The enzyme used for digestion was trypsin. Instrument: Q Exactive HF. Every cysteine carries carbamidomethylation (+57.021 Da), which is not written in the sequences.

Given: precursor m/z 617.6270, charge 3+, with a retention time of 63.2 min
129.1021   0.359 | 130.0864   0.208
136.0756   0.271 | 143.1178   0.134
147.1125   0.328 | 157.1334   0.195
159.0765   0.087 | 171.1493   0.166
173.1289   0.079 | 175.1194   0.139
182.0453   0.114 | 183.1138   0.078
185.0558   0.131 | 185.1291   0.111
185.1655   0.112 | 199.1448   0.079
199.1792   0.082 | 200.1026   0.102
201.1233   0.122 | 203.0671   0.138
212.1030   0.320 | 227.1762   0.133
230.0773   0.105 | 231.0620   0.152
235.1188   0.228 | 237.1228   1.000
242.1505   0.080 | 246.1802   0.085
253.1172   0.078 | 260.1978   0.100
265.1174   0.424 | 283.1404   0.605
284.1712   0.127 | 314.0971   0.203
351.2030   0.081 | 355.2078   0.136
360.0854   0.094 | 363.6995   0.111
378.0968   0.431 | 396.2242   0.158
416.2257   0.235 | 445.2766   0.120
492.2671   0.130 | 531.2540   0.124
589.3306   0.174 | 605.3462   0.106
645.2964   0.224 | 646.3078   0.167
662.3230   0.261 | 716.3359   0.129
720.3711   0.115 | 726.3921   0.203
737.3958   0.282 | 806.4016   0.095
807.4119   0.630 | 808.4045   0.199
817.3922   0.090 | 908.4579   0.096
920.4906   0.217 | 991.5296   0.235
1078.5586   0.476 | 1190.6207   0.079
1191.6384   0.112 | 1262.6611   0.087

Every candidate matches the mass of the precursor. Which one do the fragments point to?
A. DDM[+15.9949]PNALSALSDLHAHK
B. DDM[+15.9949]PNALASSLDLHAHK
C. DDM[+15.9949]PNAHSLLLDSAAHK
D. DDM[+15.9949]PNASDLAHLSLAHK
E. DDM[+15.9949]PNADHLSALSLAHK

A. Number of matched b and y ions: 15 for A, 13 for B, 8 for C, 8 for D and 8 for E.

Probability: 99%
Peak annotations: y_1-H2O = 129.1021; y_1-NH3 = 130.0864; y_1 = 147.1125; a_2 = 203.0671; b_2 = 231.0620; int(PNA) = 283.1404; y_2 = 284.1712; b_3-CH4SO = 314.0971; y_3 = 355.2078; b_3-H2O = 360.0854; b_3 = 378.0968; int(PNAL) = 396.2242; y_4 = 492.2671; y_5 = 605.3462; y_6 = 720.3711; y_14++ = 737.3958; y_7 = 807.4119; y_8 = 920.4906; y_9 = 991.5296; y_10 = 1078.5586; y_11 = 1191.6384; y_12 = 1262.6611